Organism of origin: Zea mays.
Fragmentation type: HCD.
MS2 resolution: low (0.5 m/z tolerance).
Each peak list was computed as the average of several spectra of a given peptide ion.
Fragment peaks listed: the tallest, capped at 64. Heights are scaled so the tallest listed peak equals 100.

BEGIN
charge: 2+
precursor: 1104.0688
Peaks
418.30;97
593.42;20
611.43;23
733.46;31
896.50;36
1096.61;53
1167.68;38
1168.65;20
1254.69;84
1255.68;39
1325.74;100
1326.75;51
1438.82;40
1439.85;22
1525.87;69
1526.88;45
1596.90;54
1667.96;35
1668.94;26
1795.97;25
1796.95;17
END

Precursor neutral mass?
2206.123 Da, obtained as 2 × (m/z − 1.00728).

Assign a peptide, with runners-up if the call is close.
#1 VAAGLGAAASLASASLYTVDGGER: 99%

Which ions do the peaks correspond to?
y4	418.30
b8-18	593.42
b8	611.43
y7	733.46
y8	896.50
y10	1096.61
y11	1167.68
y11 iso1	1168.65
y12	1254.69
y12 iso1	1255.68
y13	1325.74
y13 iso1	1326.75
y14	1438.82
y14 iso1	1439.85
y15	1525.87
y15 iso1	1526.88
y16	1596.90
y17	1667.96
y17 iso1	1668.94
y19	1795.97
y19 iso1	1796.95

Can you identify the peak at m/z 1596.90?
The peak at m/z 1596.90 belongs to y16, i.e. the last 16 residues (ASLASASLYTVDGGER), charge 1+.